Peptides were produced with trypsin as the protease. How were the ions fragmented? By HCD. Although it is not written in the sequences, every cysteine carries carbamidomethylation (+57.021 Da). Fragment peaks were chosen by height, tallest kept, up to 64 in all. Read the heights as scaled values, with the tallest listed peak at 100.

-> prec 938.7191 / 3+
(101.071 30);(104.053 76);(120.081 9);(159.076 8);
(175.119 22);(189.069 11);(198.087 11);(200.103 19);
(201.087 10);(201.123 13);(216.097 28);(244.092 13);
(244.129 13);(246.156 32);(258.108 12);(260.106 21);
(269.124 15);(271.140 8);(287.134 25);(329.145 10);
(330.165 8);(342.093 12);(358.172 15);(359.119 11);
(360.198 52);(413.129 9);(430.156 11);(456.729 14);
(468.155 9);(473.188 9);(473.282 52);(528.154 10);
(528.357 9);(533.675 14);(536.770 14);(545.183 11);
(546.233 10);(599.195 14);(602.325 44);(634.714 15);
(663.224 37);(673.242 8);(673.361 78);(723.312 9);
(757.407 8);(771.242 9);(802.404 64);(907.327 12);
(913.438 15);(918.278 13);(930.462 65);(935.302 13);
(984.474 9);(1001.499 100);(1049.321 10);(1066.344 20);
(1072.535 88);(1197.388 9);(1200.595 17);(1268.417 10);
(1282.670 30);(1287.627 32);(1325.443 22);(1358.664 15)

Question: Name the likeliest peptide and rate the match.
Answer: QDDADQDM(+15.99)MMAGMASQAAQEAEINAR [very high, 98%]

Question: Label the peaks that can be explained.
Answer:
175.119 → y1
246.156 → y2
360.198 → y3
473.282 → y4
602.325 → y5
673.361 → y6
802.404 → y7
930.462 → y8
1001.499 → y9
1072.535 → y10
536.770 → y10 2+
1200.595 → y11
1287.627 → y12
1358.664 → y13
244.092 → b2
359.119 → b3
430.156 → b4
545.183 → b5
673.242 → b6
935.302 → b8
1066.344 → b9
1197.388 → b10
1268.417 → b11
1325.443 → b12
913.438 → y8-NH3
456.729 → y8-H2O 2+
984.474 → y9-NH3
342.093 → b3-NH3
413.129 → b4-NH3
528.154 → b5-NH3
771.242 → b7-NH3
918.278 → b8-NH3
1049.321 → b9-NH3
101.071 → a1
216.097 → a2
159.076 → int. AS
189.069 → int. GM
200.103 → int. QA
201.087 → int. EA
258.108 → int. QE
260.106 → int. MAG
269.124 → int. ASQ-H2O
271.140 → int. QAA
287.134 → int. ASQ
329.145 → int. AQE
358.172 → int. ASQA
104.053 → immonium M